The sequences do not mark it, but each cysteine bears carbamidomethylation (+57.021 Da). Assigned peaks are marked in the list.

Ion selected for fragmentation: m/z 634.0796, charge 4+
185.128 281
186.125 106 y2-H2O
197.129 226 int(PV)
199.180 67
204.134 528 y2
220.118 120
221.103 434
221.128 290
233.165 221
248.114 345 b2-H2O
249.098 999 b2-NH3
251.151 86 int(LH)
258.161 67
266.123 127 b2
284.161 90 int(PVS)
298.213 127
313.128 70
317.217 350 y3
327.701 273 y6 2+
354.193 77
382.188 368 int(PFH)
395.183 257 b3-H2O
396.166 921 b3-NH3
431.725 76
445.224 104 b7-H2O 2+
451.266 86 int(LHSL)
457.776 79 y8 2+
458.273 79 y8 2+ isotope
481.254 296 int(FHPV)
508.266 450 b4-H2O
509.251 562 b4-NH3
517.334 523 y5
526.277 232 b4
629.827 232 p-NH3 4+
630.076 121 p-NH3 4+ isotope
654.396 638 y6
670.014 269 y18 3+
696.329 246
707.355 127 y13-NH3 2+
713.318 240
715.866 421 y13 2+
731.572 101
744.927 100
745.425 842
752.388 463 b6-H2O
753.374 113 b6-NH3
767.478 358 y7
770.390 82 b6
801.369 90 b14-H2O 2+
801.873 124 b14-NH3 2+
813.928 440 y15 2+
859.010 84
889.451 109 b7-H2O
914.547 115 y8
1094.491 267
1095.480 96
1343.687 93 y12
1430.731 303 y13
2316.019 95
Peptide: QHFIPFHPVSAENDFLHSLLGK
Match confidence: 99%
Alternative assignments: none
Mods: none; Calculated monoisotopic mass: 2532.2914 Da; Mass error: -0.8 ppm; Intensity explained: 74%; Protein match: Dedicator of cytokinesis protein 2 (Dock2, Q8C3J5); Precursor neutral mass: 2532.289 Da

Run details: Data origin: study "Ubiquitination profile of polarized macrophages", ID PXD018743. Organism(s): Mus musculus. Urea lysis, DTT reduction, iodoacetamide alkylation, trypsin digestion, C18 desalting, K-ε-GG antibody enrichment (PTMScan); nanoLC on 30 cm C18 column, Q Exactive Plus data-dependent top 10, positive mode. Proteolysis: trypsin. Fragmentation | HCD.